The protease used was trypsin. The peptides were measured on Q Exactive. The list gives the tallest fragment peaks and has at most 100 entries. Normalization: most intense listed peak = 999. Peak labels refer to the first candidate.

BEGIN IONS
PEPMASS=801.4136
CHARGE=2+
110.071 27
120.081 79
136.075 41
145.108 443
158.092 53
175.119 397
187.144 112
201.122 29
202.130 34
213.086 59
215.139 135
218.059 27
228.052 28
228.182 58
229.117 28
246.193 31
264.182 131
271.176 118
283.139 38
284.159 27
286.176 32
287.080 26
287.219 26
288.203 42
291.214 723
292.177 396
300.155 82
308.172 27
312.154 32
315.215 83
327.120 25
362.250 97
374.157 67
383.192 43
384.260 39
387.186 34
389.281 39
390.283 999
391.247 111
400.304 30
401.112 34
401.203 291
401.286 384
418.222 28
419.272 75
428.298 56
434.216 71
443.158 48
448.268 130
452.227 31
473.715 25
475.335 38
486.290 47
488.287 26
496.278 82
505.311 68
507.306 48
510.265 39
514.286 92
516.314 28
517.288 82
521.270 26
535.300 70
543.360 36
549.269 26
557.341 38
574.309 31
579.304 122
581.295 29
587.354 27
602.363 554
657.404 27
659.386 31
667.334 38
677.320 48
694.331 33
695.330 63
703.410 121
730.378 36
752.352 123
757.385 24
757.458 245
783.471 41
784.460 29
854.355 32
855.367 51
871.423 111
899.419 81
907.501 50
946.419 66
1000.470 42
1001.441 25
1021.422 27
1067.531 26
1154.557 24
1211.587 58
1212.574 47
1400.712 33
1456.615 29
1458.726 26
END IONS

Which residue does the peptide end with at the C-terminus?
Residue: lysine (K).

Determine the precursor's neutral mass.
M = (m/z − 1.00728) × 2 = 1600.813 Da.

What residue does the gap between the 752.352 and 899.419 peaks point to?
Taking the difference yields 147.067, in agreement with phenylalanine (F), residue mass 147.068.

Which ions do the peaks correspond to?
120.081: imm(F)
145.108: tag ion
213.086: PD internal
218.059: C[Carbamidomethyl]G internal
264.182: a1+
291.214: y1+
292.177: b1+
312.154: PDV internal
390.283: y2+
391.247: b2+
448.268: b3+
488.287: y3-NH3+
505.311: y3+
507.306: a4+
517.288: b4-H2O+
535.300: b4+
602.363: y4+
667.334: a5+
677.320: b5-H2O+
695.330: b5+
703.410: y5+
752.352: b6+
871.423: a7+
899.419: b7+
907.501: y7+
1000.470: b8+
1067.531: y8+
1154.557: y9+
1211.587: y10+

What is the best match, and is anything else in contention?
* [iTRAQ4plex]-FVGSC[Carbamidomethyl]GFTPDVK[iTRAQ4plex]: very strong, 99%

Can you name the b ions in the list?
b1, b2, b3, b4, b5, b6, b7 and b8.

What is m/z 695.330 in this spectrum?
The signal at m/z 695.330 corresponds to b5+, namely the first 5 residues (FVGSC), charge 1+.